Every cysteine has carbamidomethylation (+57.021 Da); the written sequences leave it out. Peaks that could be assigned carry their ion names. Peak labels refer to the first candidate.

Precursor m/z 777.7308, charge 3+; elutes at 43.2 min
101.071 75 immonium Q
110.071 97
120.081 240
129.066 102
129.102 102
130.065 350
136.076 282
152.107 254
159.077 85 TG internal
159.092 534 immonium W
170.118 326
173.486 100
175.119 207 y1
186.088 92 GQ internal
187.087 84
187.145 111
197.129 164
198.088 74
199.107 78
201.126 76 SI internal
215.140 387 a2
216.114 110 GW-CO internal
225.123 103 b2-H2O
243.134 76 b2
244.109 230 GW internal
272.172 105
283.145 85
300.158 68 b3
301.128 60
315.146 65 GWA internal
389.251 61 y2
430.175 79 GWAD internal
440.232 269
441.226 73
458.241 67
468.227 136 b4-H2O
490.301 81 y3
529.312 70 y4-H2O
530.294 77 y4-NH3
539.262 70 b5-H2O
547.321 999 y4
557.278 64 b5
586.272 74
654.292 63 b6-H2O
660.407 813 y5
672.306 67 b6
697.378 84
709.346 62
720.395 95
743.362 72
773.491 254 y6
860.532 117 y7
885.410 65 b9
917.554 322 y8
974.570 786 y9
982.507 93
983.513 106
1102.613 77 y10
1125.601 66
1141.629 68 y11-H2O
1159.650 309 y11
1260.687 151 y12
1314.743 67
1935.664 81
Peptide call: EIGWADVGGWTGQGGSILGTK(hib)R [good, 90%]
PTMs: hydroxyisobutyrylation on K21
Chemical formula: C103H159N29O33
Error: +2.2 ppm
Bond coverage: 17 of 21
Source protein: ATP-dependent 6-phosphofructokinase, platelet type (Pfkp, Q9WUA3)
Location: 459-480
Species: Mus musculus
Precursor neutral mass: 2330.171 Da
Order not fixed by the main ion series: E1-I2, W4-A5, V7-G9

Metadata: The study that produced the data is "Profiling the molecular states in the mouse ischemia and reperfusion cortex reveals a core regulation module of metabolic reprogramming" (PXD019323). Sample source (organism): Mus musculus. Digest: trypsin. The measurements used Q Exactive Plus as the mass spectrometer and HCD for fragmentation.